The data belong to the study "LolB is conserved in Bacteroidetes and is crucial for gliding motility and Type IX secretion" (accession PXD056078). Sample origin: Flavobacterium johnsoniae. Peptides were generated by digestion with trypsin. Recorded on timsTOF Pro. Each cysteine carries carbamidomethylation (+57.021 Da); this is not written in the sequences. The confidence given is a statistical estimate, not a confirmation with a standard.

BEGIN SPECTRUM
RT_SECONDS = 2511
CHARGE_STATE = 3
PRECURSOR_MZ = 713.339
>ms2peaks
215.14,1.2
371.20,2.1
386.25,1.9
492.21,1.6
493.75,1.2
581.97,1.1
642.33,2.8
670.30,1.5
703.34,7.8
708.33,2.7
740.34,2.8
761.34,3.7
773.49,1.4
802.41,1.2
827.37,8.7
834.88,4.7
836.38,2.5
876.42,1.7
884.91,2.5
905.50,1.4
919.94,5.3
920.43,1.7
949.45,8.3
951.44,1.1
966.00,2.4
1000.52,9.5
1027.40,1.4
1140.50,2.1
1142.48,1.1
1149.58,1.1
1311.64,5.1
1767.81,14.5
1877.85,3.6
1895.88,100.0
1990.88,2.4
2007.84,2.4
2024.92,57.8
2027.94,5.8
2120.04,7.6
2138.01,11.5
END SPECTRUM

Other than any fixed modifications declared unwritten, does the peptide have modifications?
Nope.

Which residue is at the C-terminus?
R (arginine).

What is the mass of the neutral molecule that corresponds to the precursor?
Neutral mass = 3 × (m/z − 1.00728) = 2136.995 Da.

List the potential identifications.
IEGAVFRPDYYSFTEGMR
Est. probability: 0.99

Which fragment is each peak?
1895.88 y16, 2024.92 y17, 1767.81 y14, 2138.01 p, 827.37 y7, 919.94 y15^2, 1311.64 b11, 834.88 y13^2, 761.34 y12^2, 1877.85 y16-H2O, 740.34 y6, 371.20 b4, 492.21 y4, 215.14 a2

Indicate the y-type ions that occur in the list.
y4, y6, y7, y12, y13, y14, y15, y16 and y17.